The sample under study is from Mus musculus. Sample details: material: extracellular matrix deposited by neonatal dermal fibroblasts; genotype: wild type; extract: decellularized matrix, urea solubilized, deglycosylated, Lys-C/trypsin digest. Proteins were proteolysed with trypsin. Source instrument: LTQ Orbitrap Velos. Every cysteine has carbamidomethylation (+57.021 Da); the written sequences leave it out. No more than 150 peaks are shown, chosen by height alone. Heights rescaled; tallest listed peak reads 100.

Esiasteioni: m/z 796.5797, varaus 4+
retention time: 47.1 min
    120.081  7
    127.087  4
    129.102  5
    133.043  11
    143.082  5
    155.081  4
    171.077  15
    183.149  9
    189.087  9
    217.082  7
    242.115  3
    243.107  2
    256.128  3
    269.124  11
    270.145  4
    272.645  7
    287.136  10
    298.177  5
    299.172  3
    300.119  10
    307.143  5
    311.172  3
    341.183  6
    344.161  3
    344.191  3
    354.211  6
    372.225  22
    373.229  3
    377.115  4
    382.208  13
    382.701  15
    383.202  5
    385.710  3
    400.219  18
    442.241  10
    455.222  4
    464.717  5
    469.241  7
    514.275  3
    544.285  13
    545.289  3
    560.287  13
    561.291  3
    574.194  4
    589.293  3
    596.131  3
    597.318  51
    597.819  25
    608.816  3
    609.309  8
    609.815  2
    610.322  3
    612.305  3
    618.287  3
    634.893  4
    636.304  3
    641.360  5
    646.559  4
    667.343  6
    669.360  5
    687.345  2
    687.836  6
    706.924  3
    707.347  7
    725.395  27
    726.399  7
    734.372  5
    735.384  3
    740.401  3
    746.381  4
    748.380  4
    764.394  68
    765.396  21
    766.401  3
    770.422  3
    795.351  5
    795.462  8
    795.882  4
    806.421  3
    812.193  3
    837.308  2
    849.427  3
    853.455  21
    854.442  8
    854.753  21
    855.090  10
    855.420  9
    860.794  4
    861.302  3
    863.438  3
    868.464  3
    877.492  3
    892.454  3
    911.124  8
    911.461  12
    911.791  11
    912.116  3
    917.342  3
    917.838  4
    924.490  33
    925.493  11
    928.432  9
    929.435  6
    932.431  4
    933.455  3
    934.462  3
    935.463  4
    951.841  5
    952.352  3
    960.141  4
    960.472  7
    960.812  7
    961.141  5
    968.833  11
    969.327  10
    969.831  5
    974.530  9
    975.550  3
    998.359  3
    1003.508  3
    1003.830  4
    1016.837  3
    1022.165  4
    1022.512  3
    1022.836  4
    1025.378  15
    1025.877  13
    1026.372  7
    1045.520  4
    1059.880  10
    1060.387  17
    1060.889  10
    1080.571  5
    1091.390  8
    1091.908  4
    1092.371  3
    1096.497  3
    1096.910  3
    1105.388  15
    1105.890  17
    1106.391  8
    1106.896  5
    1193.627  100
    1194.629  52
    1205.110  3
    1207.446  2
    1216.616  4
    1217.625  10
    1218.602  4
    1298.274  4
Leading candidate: SECCCDGGRGWGHQCELCPLPGTAQYK 90%
Modifications: only the fixed ones
Precursor error: +0.4 ppm
Backbone bonds with an ion: 9 of 26
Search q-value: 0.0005
Measured neutral mass: 3182.290 Da
Order not shown by the fragments: S1-E2, C4-D6, G7-E16, P19-L20, T23-K27
Peak assignments: 129.102 is y1-H2O; 133.043 is imm. C(cam); 189.087 is a2; 217.082 is b2; 377.115 is b3; 382.701 is y7 2+; 383.202 is y7 2+ isotope; 610.322 is y5; 667.343 is y6; 746.381 is y7-H2O; 764.394 is y7; 765.396 is y7 isotope; 766.401 is y7 2nd isotope; 812.193 is b6; 968.833 is b16 2+; 969.327 is b16 2+ isotope; 969.831 is b16 2+ 2nd isotope; 974.530 is y9; 1025.378 is b17 2+; 1025.877 is b17 2+ isotope; 1026.372 is b17 2+ 2nd isotope; 1105.388 is b18 2+; 1105.890 is b18 2+ isotope; 1106.391 is b18 2+ 2nd isotope; 1106.896 is b18 2+ 3rd isotope